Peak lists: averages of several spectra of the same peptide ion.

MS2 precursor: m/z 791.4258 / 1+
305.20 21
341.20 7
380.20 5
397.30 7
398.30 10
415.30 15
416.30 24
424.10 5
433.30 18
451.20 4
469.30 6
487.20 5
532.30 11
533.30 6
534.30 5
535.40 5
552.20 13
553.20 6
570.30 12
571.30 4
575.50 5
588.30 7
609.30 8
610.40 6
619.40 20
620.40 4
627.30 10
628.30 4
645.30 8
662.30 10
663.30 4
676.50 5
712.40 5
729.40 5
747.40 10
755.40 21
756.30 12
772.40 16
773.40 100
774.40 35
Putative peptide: ATSVQTGK [firm]
Molecular formula: C32H58N10O13 | Matched intensity: 48% | Protein match: Glutamate/gamma-aminobutyrate antiporter (gadC, P63235) | Residues: 2-9
Fragment annotation:
773.40 prec-H2O
305.20 y3
619.40 y6
433.30 y4
415.30 y4-H2O
570.30 b6-H2O
532.30 y5
627.30 b7-H2O
645.30 b7
341.20 b4-H2O
628.30 b7-H2O 13C
571.30 b6-H2O 13C
620.40 y6 13C

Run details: Organism of origin: Escherichia coli. Fragmentation type: CID. Fragments were measured at unit resolution, so match them within 0.5 m/z.